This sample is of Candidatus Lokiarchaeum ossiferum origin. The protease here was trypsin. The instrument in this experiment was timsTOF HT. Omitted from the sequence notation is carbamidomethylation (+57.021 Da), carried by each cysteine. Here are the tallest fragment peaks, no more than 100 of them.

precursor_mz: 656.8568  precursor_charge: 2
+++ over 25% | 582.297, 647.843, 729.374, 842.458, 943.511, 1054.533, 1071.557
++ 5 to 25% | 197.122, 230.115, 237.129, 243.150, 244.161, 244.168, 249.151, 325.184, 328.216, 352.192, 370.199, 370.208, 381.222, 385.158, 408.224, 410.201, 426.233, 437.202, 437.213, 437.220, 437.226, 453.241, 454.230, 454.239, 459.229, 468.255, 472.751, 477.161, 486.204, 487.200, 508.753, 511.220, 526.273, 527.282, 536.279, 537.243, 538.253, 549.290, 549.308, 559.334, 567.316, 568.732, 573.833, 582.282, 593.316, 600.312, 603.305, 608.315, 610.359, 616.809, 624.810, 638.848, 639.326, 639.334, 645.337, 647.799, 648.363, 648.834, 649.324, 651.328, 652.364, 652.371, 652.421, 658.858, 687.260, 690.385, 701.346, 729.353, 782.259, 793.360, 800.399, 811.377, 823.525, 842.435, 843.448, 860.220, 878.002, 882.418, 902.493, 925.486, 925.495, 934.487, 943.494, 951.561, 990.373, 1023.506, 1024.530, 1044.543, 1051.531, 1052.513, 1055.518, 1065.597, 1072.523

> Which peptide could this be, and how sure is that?
QLQTLFNSHPK
Conf.: 0.99
Alternative assignments: none in contention

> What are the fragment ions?
y2 at 244.168 | y3 at 381.222 | y4 at 468.255 | y5 at 582.297 | y6 at 729.374 | y7 at 842.458 | y8 at 943.494 | y9 at 1071.557 | y9++ at 536.279 | b3 at 370.208 | y8-H2O at 925.486 | y9-NH3 at 1054.533 | y9-H2O++ at 527.282 | b3-H2O at 352.192 | b4-H2O at 453.241 | b4-NH3 at 454.230 | b5-NH3 at 567.316 | b9-H2O at 1051.531 | b9-NH3 at 1052.513 | b9-H2O++ at 526.273 | precursor-H2O++ at 647.843 | int QT at 230.115

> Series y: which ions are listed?
y2, y3, y4, y5, y6, y7, y8 and y9.

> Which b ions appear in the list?
b3.